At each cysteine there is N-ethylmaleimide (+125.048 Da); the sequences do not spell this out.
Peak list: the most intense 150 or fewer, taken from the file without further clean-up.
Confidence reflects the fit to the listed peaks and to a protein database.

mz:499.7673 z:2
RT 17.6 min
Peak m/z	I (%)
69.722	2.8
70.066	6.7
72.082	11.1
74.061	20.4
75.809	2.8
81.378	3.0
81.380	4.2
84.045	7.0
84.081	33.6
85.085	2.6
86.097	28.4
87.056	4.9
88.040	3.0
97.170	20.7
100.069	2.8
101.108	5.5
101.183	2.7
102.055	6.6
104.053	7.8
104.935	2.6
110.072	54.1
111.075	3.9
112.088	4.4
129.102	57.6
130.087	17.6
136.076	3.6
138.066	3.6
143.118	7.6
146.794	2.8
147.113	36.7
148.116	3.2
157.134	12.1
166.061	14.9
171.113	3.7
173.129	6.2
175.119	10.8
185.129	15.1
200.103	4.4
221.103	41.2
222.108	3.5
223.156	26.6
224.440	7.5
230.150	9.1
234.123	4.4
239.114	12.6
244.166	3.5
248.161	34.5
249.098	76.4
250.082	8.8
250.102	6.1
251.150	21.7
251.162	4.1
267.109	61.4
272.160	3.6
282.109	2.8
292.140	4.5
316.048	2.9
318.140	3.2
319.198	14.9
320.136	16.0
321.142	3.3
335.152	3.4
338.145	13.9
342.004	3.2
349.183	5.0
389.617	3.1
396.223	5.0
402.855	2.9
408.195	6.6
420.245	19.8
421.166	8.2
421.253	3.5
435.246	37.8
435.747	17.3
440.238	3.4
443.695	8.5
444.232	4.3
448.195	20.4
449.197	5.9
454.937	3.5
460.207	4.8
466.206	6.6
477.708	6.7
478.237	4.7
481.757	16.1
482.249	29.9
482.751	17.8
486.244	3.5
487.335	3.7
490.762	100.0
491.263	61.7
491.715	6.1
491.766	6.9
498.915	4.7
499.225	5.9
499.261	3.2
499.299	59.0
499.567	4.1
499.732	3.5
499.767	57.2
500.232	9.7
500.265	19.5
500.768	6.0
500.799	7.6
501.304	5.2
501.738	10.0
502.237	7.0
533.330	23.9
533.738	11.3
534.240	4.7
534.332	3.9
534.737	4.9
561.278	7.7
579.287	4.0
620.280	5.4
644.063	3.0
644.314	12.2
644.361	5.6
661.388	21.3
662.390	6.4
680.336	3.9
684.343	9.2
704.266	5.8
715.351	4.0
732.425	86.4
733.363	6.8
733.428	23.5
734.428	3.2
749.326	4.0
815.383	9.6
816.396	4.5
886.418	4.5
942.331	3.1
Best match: EHAQLTATK, probability 99%
Chemical formula: C42H71N13O15
Precursor error: +0.8 ppm
Bonds covered: 8 of 8
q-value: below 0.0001
Observed mass: 997.520 Da
Assignments:
| m/z | ion |
|---|---|
| 74.061 | imm T |
| 84.045 | imm E-H2O |
| 84.081 | imm K-NH3 |
| 85.085 | imm K-NH3 iso1 |
| 86.097 | imm L/I |
| 101.108 | imm K |
| 102.055 | a1+ |
| 110.072 | imm H |
| 111.075 | imm H iso1 |
| 129.102 | y1-H2O+ |
| 130.087 | y1-NH3+ |
| 147.113 | y1+ |
| 148.116 | y1+ iso1 |
| 200.103 | int. AQ |
| 230.150 | y2-H2O+ |
| 239.114 | a2+ |
| 248.161 | y2+ |
| 249.098 | b2-H2O+ |
| 250.102 | b2-H2O+ iso1 |
| 267.109 | b2+ |
| 319.198 | y3+ |
| 320.136 | b3-H2O+ |
| 321.142 | b3-H2O+ iso1 |
| 338.145 | b3+ |
| 420.245 | y4+ |
| 435.246 | y8++ |
| 435.747 | y8++ iso1 |
| 448.195 | b4-H2O+ |
| 449.197 | b4-H2O+ iso1 |
| 466.206 | b4+ |
| 490.762 | p-H2O++ |
| 491.263 | p-H2O++ iso1 |
| 491.766 | p-H2O++ iso2 |
| 499.767 | p++ |
| 500.265 | p++ iso1 |
| 500.768 | p++ iso2 |
| 533.330 | y5+ |
| 534.332 | y5+ iso1 |
| 561.278 | b5-H2O+ |
| 579.287 | b5+ |
| 644.361 | y6-NH3+ |
| 661.388 | y6+ |
| 662.390 | y6+ iso1 |
| 680.336 | b6+ |
| 732.425 | y7+ |
| 733.363 | b7-H2O+ |
| 733.428 | y7+ iso1 |
| 734.428 | y7+ iso2 |

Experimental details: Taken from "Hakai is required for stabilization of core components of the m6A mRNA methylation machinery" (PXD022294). Material from Drosophila melanogaster was analysed. Recorded for this sample: strain: S2R+; material: cells; genotype: control knockdown (lacZ dsRNA). enzyme=trypsin. The instrument was Q Exactive Plus, and the fragmentation method was HCD.